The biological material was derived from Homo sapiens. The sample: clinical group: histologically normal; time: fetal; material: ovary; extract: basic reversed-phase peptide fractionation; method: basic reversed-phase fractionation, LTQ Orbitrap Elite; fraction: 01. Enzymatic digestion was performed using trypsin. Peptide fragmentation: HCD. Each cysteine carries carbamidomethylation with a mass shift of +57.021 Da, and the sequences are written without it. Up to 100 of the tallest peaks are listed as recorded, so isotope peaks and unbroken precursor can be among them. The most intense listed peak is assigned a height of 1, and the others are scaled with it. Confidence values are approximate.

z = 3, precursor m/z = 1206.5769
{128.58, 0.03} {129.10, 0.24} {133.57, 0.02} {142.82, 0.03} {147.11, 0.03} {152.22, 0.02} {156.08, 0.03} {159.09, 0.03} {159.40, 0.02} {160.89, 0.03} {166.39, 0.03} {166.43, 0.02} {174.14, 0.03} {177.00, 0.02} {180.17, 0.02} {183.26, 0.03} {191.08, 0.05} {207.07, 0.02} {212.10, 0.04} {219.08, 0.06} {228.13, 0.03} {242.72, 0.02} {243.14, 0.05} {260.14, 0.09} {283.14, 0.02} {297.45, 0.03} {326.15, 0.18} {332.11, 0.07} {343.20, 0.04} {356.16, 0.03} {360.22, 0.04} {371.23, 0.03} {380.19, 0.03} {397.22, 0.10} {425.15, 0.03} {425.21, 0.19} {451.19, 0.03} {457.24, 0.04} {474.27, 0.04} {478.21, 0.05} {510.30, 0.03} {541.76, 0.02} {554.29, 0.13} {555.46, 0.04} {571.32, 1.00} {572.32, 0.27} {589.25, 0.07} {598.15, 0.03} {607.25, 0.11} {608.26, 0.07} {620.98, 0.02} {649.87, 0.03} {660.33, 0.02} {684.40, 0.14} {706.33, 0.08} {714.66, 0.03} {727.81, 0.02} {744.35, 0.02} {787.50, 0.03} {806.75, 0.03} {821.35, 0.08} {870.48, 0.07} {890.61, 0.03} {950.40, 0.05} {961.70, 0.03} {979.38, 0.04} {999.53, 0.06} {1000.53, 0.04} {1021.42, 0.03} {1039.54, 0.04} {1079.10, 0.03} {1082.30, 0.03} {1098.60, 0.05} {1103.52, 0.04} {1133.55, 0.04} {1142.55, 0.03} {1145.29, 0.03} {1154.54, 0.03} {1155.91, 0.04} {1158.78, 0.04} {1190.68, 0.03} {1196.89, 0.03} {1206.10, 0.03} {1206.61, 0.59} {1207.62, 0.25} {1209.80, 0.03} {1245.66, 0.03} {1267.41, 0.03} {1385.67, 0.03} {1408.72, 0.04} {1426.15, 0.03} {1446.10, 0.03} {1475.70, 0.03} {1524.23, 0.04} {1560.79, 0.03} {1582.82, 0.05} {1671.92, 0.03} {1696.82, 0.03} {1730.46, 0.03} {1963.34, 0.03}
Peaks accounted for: y1 +K 147.11 | y3 +NV 360.22 | y4 +N 474.27 | y5 +P 571.32 | y6 +I 684.40 | y7 +W 870.48 | y8 +E 999.53 | y9 +V 1098.60 | y10 +F 1245.66 | y11 +Y 1408.72 | y14 +NSS 1696.82 | b2 +MS 219.08 | b4 +MK 478.21 | b5 +E 607.25 | b6 +V 706.33 | b7 +D 821.35 | b8 +E 950.40 | y1-H2O 129.10 | y3-NH3 343.20 | y4-NH3 457.24 | y5-NH3 554.29 | b3-H2O 332.11 | b5-H2O 589.25 | a2 191.08 | internal PN 212.10 | internal LN 228.13 | internal NK 243.14 | internal MK 260.14 | internal PNN 326.15 | internal WIP 397.22 | internal PNNV 425.21 | immonium W 159.09 | y5 isotope 572.32 | b5 isotope 608.26 | y8 isotope 1000.53
Leading candidate: MSMKEVDEQM[Oxidation]LNVQNKNSSYFVEWIPNNVK, probability 99%
Modified residues: oxidation on M10
Elemental formula: C157H245N41O51S3
Calculated monoisotopic mass: 3616.7000 Da
Error: +2.4 ppm
Matched intensity: 58%
Bond coverage: 17 of 29
Precursor neutral mass: 3616.709 Da